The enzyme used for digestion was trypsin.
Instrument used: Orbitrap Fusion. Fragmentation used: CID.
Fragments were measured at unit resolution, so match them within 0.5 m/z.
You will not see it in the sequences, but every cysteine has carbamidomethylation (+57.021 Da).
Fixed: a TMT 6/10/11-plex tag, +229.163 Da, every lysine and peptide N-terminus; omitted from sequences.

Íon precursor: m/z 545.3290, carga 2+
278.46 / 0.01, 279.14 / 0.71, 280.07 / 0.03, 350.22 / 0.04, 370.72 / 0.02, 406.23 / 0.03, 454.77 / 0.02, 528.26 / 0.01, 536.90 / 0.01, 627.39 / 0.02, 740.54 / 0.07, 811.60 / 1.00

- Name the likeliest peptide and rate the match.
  {"AINVLAPY": 0.99}

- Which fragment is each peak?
  279.14 = y2 +PY | 350.22 = y3 +A | 627.39 = b4 | 740.54 = b5 +L | 811.60 = b6 +A

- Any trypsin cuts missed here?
  No site was missed.